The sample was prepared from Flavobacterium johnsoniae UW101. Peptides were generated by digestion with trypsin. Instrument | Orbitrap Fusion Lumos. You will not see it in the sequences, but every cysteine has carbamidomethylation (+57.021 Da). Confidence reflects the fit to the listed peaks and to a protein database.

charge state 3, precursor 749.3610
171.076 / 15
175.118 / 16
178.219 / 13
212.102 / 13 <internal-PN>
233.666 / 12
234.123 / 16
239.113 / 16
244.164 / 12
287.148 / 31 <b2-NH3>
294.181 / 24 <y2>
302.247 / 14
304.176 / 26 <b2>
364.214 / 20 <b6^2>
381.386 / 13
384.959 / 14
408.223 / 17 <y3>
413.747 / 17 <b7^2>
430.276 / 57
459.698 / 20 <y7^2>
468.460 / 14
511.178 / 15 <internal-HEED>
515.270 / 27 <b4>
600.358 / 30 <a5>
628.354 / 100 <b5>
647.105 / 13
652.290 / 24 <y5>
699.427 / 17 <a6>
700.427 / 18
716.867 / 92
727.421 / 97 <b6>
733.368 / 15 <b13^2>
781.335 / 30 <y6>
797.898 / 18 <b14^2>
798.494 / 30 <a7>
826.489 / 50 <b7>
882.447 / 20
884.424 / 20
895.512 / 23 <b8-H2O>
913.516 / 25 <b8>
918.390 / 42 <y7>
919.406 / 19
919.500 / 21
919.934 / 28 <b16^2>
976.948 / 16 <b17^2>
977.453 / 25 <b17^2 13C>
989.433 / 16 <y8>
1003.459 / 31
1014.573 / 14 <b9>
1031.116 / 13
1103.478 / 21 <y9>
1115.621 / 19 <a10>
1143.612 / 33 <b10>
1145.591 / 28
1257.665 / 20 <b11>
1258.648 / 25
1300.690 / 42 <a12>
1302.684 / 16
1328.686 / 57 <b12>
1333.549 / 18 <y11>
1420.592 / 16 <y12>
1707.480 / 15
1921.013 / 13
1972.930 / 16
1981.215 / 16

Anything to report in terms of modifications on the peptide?
None to report.

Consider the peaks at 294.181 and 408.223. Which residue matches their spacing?
The gap is 114.042, which matches asparagine (N), residue mass 114.043.

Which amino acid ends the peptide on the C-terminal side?
Residue: lysine (K).

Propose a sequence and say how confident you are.
FRPNIVVSTENAHEEDNFK (99%)